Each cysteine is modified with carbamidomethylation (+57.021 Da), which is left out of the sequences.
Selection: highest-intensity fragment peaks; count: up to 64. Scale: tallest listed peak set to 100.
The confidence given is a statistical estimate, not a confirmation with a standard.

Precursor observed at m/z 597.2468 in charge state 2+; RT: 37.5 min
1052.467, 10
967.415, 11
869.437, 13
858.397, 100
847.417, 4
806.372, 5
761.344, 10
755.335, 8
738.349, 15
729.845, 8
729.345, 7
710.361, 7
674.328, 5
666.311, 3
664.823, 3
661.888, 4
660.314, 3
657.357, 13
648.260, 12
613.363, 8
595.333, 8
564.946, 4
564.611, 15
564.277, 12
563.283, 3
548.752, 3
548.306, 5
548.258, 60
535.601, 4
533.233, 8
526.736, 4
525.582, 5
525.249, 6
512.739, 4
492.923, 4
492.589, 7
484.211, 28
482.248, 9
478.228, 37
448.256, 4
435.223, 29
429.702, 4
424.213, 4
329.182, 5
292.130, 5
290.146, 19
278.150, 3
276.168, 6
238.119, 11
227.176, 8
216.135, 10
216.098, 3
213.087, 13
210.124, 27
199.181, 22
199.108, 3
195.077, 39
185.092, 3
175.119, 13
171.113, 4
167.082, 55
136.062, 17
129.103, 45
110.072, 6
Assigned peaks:
| m/z | ion |
|---|---|
| 175.119 | y1 +R |
| 290.146 | y2 +D |
| 533.233 | y4 +QD |
| 648.260 | y5 +D |
| 761.344 | y6 +L |
| 858.397 | y7 +P |
| 429.702 | y7^2 |
| 478.228 | y8^2 +P |
| 512.739 | y9-H3PO4^2 |
| 238.119 | b3-H3PO4 |
| 448.256 | b5-H3PO4 |
| 563.283 | b6-H3PO4 |
| 806.372 | b8-H3PO4 |
| 548.258 | p-H3PO4^2 |
| 666.311 | int(PPLDQD) |
Suggested sequence: AS[Phospho]PPLDQDDR
Estimated confidence: high, 99%
Mods: phosphorylation on S2
Calculated monoisotopic mass: 1192.4761 Da
Cleavages seen: 7 of 9
Organism: Homo sapiens
Precursor neutral mass: 1192.479 Da
Order not fixed by the main ion series: A1-S2, Q7-D8

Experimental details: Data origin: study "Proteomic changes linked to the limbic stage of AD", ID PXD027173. The sample originates from Homo sapiens. Sample conditions: material: brain tissue, hippocampal formation; clinical group: Alzheimer's disease (Braak stage III-IV); extract: Fe(III)-IMAC phosphopeptide enrichment. Proteins were proteolysed with trypsin. Precursors were fragmented using HCD; instrument: Q Exactive HF.